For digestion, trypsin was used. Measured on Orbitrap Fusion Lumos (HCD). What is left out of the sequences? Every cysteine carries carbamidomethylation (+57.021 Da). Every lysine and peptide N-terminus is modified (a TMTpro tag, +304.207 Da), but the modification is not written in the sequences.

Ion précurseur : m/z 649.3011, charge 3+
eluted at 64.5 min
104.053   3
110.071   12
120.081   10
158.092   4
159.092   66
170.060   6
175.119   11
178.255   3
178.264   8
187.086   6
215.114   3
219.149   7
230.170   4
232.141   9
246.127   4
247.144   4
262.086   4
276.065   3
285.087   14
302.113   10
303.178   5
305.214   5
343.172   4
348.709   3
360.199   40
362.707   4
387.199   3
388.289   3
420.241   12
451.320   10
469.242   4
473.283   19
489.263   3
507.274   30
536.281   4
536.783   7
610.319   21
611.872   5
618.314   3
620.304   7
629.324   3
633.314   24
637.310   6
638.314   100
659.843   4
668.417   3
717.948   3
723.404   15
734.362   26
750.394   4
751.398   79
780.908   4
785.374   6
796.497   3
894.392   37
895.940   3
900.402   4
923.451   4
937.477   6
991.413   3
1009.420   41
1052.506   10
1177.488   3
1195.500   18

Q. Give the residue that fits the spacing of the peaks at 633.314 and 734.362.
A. Observed difference: 101.048. Matching residue: threonine (T). Residue mass: 101.048.

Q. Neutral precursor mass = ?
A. 1944.881 Da, the result of (m/z minus 1.00728) times 3.

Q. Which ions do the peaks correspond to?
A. b3 at 638.31; b4 at 751.40; Imm-W at 159.09; y9 at 1009.42; y4 at 360.20; y8 at 894.39; b2 at 507.27; y7 at 734.36; y6 at 633.31; a3 at 610.32; y5 at 473.28; y10 at 1195.50; a4 at 723.40; b1 at 420.24; y1 at 175.12; b6 at 1052.51; internal-WD at 302.11; y2 at 232.14; b3-H2O at 620.30; b5 at 937.48; whole tag at 305.21; y3 at 303.18; internal-CT at 262.09; y4-NH3 at 343.17; y1-NH3 at 158.09; y9-H2O at 991.41; y2-NH3 at 215.11; internal-DC at 276.07; Imm-M at 104.05; b2-H2O at 489.26; y10-H2O at 1177.49

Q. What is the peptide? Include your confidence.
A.
#1 DSMIWDCTCIGAGR	99%

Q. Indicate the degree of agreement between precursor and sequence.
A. Error in ppm: -0.1 (calculated m/z 649.3012).